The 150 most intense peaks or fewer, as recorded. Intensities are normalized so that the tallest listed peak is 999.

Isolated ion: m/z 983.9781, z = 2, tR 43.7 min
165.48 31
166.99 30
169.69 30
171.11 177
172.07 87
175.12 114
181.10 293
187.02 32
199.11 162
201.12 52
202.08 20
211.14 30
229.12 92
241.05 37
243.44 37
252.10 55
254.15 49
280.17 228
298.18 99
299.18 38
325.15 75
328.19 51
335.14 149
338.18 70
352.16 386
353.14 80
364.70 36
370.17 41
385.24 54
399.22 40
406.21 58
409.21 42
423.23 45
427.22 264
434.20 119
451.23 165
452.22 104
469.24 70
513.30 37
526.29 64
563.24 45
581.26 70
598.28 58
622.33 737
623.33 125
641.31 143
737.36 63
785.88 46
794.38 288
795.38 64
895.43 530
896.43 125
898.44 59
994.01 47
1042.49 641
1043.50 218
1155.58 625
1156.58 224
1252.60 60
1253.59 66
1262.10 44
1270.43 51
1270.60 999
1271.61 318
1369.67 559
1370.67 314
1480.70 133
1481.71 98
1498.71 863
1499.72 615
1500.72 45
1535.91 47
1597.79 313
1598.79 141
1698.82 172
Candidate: GNPTVEVDLFTGDGNLYR
P(correct): 99%
Mods: none
Elemental formula: C86H131N23O30
Calculated monoisotopic mass: 1965.9432 Da
Explained intensity: 90%
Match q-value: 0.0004
Organism: Beta vulgaris
Neutral mass: 1965.942 Da
Peak assignments: 171.11 (PT-CO internal), 172.07 (b2), 175.12 (y1), 181.10 (PT-H2O internal), 199.11 (PT internal), 201.12 (TV internal), 229.12 (VE internal), 252.10 (b3-NH3), 280.17 (PTV-H2O internal), 298.18 (PTV internal), 299.18 (PTV internal 13C), 328.19 (VEV internal), 338.18 (y2), 352.16 (b4-H2O), 353.14 (b4-NH3), 370.17 (b4), 427.22 (PTVE internal), 451.23 (b5-H2O), 452.22 (b5-NH3), 469.24 (b5), 526.29 (PTVEV internal), 581.26 (b6-NH3), 598.28 (b6), 622.33 (y5), 623.33 (y5 13C), 641.31 (PTVEVD internal), 737.36 (y6), 794.38 (y7), 795.38 (y7 13C), 895.43 (y8), 896.43 (y8 13C), 898.44 (y16²⁺), 1042.49 (y9), 1043.50 (y9 13C), 1155.58 (y10), 1156.58 (y10 13C), 1252.60 (y11-H2O), 1253.59 (y11-NH3), 1270.60 (y11), 1271.61 (y11 13C), 1369.67 (y12), 1370.67 (y12 13C), 1480.70 (y13-H2O), 1481.71 (y13-H2O 13C), 1498.71 (y13), 1499.72 (y13 13C), 1500.72 (y13 13C2), 1597.79 (y14), 1598.79 (y14 13C), 1698.82 (y15)

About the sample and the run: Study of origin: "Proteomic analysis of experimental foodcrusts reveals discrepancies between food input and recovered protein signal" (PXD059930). Foodcrust extracted in 6 M GuHCl, reduced/alkylated (TCEP/CAA), SP3 bead clean-up, trypsin digestion, C18 ZipTip desalting; nanoLC C18 on Orbitrap Fusion, positive mode DDA top12, HCD. Proteolytic enzyme: trypsin. The measurements used Orbitrap Fusion as the mass spectrometer and HCD for fragmentation.